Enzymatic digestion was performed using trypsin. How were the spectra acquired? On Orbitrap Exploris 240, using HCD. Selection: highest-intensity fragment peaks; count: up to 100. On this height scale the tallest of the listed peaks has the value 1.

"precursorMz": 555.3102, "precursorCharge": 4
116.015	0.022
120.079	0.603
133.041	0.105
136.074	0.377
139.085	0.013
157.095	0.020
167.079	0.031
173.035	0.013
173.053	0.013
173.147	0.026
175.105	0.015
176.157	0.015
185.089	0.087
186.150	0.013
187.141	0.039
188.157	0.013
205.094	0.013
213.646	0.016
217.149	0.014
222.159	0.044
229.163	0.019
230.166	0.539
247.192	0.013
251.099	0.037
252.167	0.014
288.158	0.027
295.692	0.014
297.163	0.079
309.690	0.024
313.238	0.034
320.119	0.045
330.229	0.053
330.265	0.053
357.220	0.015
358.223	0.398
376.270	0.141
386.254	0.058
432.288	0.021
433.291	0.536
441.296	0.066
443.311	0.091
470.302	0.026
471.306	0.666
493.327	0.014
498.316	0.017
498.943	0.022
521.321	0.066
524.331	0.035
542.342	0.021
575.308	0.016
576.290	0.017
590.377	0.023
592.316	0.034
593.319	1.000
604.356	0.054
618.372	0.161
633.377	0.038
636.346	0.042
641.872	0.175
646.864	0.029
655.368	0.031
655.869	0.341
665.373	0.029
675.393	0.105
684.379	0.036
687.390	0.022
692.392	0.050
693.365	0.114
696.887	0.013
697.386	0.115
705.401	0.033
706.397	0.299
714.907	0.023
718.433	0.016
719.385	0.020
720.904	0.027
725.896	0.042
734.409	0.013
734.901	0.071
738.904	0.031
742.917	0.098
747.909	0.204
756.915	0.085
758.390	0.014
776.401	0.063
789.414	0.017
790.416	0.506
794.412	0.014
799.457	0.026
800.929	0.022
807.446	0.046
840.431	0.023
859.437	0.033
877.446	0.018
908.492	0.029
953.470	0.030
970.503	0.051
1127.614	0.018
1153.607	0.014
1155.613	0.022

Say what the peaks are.
376.270 y1; 433.291 y2; 217.149 y2²⁺; 593.319 y3; 297.163 y3²⁺; 807.446 y5; 908.492 y6; 633.377 y7²⁺; 714.907 y8²⁺; 800.929 y10²⁺; 358.223 b1; 471.306 b2; 618.372 b3; 675.393 b4; 790.416 b5; 953.470 b6; 655.869 b7²⁺; 706.397 b8²⁺; 756.915 b9²⁺; 575.308 y3-H2O; 576.290 y3-NH3; 646.864 b7-H2O²⁺; 697.386 b8-H2O²⁺; 747.909 b9-H2O²⁺; 330.229 a1; 443.311 a2; 590.377 a3; 173.053 int. GD; 205.094 int. FG; 320.119 int. FGD; 493.327 int. YK[TMT6plex]-CO; 521.321 int. YK[TMT6plex]; 636.346 int. DYK[TMT6plex]; 693.365 int. GDYK[TMT6plex]; 120.079 imm(F); 133.041 imm(C(cam)); 136.074 imm(Y); 230.166 whole tag

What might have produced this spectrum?
[TMT6plex]-QIFGDYK[TMT6plex]TTIC[Carbamidomethyl]GK[TMT6plex] - 0.99

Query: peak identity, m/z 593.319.
m/z 593.319 represents y3, namely the last 3 residues (CGK), charge 1+.